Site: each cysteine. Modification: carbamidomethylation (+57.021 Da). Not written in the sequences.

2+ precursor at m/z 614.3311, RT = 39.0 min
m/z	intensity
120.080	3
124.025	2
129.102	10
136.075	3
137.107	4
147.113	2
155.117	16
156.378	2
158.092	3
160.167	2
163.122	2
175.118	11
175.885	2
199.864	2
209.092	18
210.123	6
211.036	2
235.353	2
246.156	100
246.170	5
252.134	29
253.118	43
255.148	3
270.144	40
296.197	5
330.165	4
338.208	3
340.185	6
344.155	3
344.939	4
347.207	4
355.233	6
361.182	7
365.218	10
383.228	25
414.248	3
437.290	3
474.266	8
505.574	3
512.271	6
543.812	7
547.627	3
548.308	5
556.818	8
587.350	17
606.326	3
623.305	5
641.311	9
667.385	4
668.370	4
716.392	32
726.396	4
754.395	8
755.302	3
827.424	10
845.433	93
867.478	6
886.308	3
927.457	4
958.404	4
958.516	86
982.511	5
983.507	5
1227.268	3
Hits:
1. [Delta:H(2)C(2)]-DKIEEIIDAR	0.80
Labelled peaks:
158.092	y1-NH3
175.118	y1
246.156	y2
252.134	b2-H2O
253.118	b2-NH3
270.144	b2
344.155	y3-NH3
355.233	a3
361.182	y3
365.218	b3-H2O
383.228	b3
474.266	y4
512.271	b4
543.812	y9(2+)
587.350	y5
623.305	b5-H2O
641.311	b5
716.392	y6
754.395	b6
827.424	y7-H2O
845.433	y7
867.478	b7
958.516	y8
982.511	b8
983.507	b8 M+1

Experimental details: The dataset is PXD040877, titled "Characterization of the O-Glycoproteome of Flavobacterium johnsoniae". The sample is from Flavobacterium johnsoniae UW101. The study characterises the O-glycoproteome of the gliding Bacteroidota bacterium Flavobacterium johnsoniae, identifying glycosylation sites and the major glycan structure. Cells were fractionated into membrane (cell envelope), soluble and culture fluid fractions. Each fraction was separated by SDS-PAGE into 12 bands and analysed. Conditions of this sample: strain: UW101; extract: SDS-PAGE gel bands, trypsin digest. Digestion of the proteins employed trypsin. Instrument = Orbitrap Fusion Lumos.